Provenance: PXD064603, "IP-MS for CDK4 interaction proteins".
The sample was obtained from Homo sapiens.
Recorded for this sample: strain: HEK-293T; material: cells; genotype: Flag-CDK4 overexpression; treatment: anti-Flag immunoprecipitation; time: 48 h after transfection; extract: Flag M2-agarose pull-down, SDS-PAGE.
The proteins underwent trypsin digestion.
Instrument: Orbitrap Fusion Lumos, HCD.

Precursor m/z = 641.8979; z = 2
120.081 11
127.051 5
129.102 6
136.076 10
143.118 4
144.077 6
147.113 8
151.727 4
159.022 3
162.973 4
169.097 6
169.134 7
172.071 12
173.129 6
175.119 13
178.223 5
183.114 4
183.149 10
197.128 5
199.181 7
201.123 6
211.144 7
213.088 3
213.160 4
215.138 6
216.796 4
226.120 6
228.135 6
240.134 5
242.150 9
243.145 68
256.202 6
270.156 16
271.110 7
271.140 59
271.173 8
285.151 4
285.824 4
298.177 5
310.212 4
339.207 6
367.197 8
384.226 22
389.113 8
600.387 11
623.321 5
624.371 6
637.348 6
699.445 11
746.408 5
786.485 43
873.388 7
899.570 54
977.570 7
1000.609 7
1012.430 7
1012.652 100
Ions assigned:
144.077: a1
172.071: b1
173.129: int. IS-CO
175.119: y1
183.114: int. IS-H2O
201.123: int. IS
213.160: int. VL
242.150: int. LQ
243.145: a2
271.140: b2
271.173: y2-NH3
367.197: b3-NH3
384.226: b3
600.387: y5
699.445: y6
786.485: y7
899.570: y8
977.570: b9-H2O
1012.652: y9
Possible identities: {"(cam)-NVLISVLQAIR": "75%"}